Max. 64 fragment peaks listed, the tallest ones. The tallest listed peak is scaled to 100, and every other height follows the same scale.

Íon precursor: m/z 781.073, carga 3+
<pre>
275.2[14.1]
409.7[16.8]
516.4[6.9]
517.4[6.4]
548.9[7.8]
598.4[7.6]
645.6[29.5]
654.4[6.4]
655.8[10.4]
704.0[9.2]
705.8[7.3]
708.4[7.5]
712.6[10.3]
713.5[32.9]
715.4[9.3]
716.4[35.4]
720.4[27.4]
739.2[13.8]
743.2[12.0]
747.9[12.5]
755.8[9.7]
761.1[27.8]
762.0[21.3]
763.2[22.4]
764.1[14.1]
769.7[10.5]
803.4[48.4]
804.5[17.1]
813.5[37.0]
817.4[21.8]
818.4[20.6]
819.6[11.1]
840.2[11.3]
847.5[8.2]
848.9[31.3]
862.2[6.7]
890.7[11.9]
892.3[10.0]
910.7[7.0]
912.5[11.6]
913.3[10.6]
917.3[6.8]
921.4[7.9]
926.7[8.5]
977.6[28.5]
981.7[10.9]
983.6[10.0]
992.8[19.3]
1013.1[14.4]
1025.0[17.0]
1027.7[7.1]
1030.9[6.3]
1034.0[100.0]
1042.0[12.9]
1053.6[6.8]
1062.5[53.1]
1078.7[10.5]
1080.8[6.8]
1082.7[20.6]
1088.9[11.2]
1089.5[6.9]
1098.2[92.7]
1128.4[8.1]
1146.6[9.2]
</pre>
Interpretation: TAEFNHVLAVLDDLSAEQLGAK, probability 99%
Share of listed intensity explained: 55%; Backbone bonds with an ion: 14 of 21; Residues the ladder does not order: T1-L8
Explained peaks: 275.2 -> y3+, 516.4 -> y5+, 716.4 -> y7+, 803.4 -> y8+, 1146.6 -> y11+, 715.4 -> y14++, 912.5 -> b8+, 983.6 -> b9+, 1082.7 -> b10+, 598.4 -> b11++, 655.8 -> b12++, 713.5 -> b13++, 813.5 -> b15++, 848.9 -> b16++, 977.6 -> b18++, 1034.0 -> b19++, 1062.5 -> b20++, 1098.2 -> b21++, 761.1 -> b14-H2O++, 840.2 -> b16-H2O++, 1053.6 -> b20-H2O++, 804.5 -> y8+ M+1

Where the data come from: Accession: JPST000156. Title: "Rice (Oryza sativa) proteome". The biological source of the sample is Oryza sativa. Protease for the digest: trypsin. MS instrument: LTQ Orbitrap. Fragment m/z values are accurate only to about 0.5.